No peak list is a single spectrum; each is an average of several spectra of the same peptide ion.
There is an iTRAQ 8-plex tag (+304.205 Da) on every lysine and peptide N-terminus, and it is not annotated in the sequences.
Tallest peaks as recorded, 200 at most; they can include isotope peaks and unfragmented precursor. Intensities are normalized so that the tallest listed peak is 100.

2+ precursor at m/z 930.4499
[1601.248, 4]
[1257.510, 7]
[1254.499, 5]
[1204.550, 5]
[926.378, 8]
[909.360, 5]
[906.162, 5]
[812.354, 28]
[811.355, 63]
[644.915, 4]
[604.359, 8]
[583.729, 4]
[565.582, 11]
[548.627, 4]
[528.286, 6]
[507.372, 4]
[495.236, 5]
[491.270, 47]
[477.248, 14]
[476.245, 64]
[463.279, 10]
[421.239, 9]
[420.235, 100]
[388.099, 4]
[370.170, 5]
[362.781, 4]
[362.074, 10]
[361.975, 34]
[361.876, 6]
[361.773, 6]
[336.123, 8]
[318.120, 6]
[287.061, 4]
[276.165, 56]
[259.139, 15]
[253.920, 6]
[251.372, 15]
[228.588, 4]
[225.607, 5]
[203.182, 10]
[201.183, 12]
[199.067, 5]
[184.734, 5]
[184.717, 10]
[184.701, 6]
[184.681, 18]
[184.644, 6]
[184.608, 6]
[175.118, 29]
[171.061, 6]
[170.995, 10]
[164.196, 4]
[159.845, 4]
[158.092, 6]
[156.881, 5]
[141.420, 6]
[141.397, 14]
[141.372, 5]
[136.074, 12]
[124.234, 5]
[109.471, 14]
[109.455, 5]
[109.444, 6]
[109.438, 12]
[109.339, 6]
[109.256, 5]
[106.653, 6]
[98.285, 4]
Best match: DAISSGVDGYDAETR (confidence 99%)
Modifications: only the fixed ones
Formula: C70[13C]7H122N21[15N]O31
Calculated monoisotopic mass: 1858.8852 Da
Matched intensity: 57%
Bonds covered: 8 of 14
Protein: Protein TIC110, chloroplastic (TIC110, Q8LPR9)
Protein positions: 572-586
Residues the ladder does not order: S4-V7, G9-D11, A12-E13
Assignments: 136.074: imm. Y | 158.092: y1-NH3+ | 175.118: y1+ | 259.139: y2-NH3+ | 276.165: y2+ | 336.123: int(DGY) | 420.235: b1+ | 421.239: b1+ iso1 | 463.279: a2+ | 476.245: y4+ | 477.248: y4+ iso1 | 491.270: b2+ | 604.359: b3+ | 811.355: y7+ | 812.354: y7+ iso1 | 909.360: y8-NH3+ | 926.378: y8+

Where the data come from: The specimen is from Arabidopsis thaliana. Fragmentation was done with HCD.